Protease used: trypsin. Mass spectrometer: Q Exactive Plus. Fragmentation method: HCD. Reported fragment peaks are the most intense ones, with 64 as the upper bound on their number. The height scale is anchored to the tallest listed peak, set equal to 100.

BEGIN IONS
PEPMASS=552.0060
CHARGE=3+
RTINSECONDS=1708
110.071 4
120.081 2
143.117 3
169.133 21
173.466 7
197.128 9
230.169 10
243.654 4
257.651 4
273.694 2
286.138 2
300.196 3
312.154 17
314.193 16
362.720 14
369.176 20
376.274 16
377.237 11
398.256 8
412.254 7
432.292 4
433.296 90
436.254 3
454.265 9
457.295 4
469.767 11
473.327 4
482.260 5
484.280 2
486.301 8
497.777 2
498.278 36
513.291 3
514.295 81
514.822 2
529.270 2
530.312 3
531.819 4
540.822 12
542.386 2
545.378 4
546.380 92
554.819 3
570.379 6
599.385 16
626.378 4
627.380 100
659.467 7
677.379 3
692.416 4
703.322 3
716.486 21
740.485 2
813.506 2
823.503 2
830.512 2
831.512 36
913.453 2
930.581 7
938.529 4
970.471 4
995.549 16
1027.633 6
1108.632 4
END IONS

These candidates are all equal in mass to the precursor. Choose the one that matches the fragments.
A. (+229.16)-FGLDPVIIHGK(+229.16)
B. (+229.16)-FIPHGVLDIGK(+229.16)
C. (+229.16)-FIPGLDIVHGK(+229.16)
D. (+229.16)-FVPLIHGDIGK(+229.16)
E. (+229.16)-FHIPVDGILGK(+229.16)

E. How many b and y ions match? 3 for A, 9 for B, 3 for C, 7 for D and 23 for E.

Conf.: 99%
Peaks accounted for: b3 627.380; y3 546.380; y2 433.296; b2 514.295; b7 2+ 498.278; y6 831.512; y5 716.486; internal PV-CO 169.133; internal PVDG 369.176; internal PVD 312.154; b7 995.549; a3 599.385; y1 376.274; b3 2+ 314.193; b4 2+ 362.720; b6 2+ 469.767; b1 377.237; whole tag 230.169; internal PV 197.128; a2 486.301; y7 930.581; y4 659.467; b5 2+ 412.254; y8 1027.633; internal PVDGI 482.260; b6 938.529; H immonium 110.071; b2 2+ 257.651; b8 1108.632; b8 2+ 554.819; y6-H2O 813.506; F immonium 120.081; b5 823.503; internal DGI 286.138; y3 2+ 273.694